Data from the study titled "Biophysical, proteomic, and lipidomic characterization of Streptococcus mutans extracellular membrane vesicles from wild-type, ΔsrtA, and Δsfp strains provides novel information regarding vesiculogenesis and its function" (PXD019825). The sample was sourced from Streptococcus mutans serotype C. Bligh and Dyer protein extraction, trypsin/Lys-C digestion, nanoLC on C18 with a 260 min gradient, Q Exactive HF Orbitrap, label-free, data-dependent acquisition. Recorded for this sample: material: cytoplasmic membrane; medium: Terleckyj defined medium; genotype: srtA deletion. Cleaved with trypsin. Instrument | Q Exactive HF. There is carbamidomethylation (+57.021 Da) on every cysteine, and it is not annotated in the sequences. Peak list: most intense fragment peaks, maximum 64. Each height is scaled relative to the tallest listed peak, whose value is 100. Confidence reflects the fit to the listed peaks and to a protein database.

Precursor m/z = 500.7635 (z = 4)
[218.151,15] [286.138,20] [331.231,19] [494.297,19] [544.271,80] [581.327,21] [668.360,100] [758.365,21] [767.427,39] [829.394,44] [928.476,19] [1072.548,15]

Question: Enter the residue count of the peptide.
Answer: It contains 20 residues.

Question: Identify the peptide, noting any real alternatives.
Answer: KDSAAAVDAVFSAVSSYLAK
Certainty: 99%
Lower-ranked matches: nothing close

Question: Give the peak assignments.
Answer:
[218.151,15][y2] [286.138,20][int(AVD)] [331.231,19][y3] [494.297,19][y4] [544.271,80][b6] [581.327,21][y5] [668.360,100][y6] [758.365,21][b8] [767.427,39][y7] [829.394,44][b9] [928.476,19][b10] [1072.548,15][y10]

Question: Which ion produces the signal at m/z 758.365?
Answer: The m/z 758.365 peak is b8, meaning the first 8 residues (KDSAAAVD), charge 1+.

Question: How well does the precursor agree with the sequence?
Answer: Calculated m/z: 500.7638; error: -0.7 ppm.